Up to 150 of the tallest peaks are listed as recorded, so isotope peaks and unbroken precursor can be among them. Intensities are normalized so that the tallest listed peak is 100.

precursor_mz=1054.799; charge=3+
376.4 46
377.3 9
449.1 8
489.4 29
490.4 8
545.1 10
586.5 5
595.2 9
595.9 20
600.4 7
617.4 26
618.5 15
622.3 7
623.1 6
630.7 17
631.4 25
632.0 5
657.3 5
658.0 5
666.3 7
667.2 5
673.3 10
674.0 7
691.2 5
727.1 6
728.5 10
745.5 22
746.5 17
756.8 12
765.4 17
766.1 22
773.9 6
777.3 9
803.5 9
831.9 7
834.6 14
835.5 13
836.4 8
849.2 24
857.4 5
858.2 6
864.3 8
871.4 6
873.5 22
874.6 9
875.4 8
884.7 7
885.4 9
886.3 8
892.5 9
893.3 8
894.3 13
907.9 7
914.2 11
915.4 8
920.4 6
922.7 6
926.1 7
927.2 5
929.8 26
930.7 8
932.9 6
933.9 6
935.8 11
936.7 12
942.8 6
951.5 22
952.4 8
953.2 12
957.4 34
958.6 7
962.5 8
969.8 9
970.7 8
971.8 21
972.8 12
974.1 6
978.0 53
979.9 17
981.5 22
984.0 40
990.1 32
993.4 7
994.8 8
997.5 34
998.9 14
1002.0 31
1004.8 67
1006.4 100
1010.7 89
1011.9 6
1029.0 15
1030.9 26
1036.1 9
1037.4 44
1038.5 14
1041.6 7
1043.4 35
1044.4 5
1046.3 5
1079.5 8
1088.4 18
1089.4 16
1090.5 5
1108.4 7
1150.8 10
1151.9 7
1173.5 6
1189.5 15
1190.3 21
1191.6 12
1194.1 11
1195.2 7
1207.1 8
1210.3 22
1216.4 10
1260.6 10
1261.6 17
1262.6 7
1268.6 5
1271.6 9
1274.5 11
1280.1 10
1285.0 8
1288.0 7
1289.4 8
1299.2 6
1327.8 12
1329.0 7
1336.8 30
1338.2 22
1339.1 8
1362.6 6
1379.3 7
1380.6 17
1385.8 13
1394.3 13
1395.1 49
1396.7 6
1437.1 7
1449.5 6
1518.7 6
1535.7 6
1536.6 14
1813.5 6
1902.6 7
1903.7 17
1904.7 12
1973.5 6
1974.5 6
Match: [TMT6plex]-MAEESSSSS[Phospho]SSSS[Phospho]PTAATSQQQQLK[TMT6plex]
Estimated confidence: less likely
Also possible: [TMT6plex]-MAEESSSSSS[Phospho]SSS[Phospho]PTAATSQQQQLK[TMT6plex] (less likely); [TMT6plex]-MAEESSSSSSS[Phospho]SS[Phospho]PTAATSQQQQLK[TMT6plex] (less likely); [TMT6plex]-MAEESSSS[Phospho]SSSSS[Phospho]PTAATSQQQQLK[TMT6plex] (less likely)
Measured neutral mass: 3161.375 Da
Interpreted peaks (first sequence):
376.4  y1+
377.3  y1+ 13C
489.4  y2+
490.4  y2+ 13C
617.4  y3+
728.5  y4-NH3+
745.5  y4+
765.4  y12++
777.3  b5+
849.2  y13++
864.3  b6+
873.5  y5+
874.6  y5+ 13C
892.5  y14++
951.5  b7+
952.4  b7+ 13C
979.9  y16++
1002.0  y6+
1029.0  b18-H2O++
1088.4  y7+
1189.5  y8+
1260.6  y9+
1274.5  b10-H2O+
1394.3  b24++
1535.7  b13-H3PO4+

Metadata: The sample was prepared from Homo sapiens. The sample: strain: HEK293T; material: cells; extract: phosphopeptide enrichment (Fe-NTA); fraction: 4. Proteolysis was carried out with trypsin. Tandem mass spectra were obtained on Orbitrap Fusion Lumos by means of CID fragmentation. The fragment scans are low resolution (about ±0.5 m/z).